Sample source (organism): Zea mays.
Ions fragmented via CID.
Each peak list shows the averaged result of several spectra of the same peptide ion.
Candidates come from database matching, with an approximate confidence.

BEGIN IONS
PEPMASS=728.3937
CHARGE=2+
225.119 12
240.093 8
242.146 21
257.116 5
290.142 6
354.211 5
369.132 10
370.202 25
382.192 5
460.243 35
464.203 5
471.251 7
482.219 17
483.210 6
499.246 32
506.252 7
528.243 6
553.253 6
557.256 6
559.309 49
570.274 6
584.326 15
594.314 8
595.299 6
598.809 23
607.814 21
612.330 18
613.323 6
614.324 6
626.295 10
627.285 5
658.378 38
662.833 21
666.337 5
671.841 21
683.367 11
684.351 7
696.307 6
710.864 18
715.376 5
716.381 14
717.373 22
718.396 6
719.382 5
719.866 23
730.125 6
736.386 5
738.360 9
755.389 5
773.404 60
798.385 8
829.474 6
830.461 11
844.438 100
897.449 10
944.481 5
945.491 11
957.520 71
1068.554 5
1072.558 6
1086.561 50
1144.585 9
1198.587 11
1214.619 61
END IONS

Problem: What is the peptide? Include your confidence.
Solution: LQQELADVVGLDR
Confidence in the match: 99%
Other possibilities: nothing close

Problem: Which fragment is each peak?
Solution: 225.119: b2-NH3; 242.146: b2; 257.116: int. QQ; 290.142: y2; 370.202: b3; 460.243: y4; 471.251: a4; 482.219: b4-NH3; 499.246: b4; 559.309: y5; 584.326: a5; 594.314: b5-H2O; 595.299: b5-NH3; 598.809: y11-H2O++; 607.814: y11++; 612.330: b5; 613.323: b5 isotope; 658.378: y6; 662.833: y12-H2O++; 666.337: b6-NH3; 671.841: y12++; 683.367: b6; 719.382: precursor-H2O++; 719.866: precursor-NH3++; 755.389: y7-H2O; 773.404: y7; 798.385: b7; 844.438: y8; 897.449: b8; 957.520: y9; 1068.554: y10-H2O; 1086.561: y10; 1214.619: y11

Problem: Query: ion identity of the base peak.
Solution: It is y8 at m/z 844.438: the last 8 residues (ADVVGLDR), charge 1+.

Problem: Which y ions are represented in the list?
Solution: y2, y4, y5, y6, y7, y8, y9, y10, y11 and y12.

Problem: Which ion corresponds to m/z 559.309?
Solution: The signal at m/z 559.309 is annotated y5: the last 5 residues (VGLDR), charge 1+.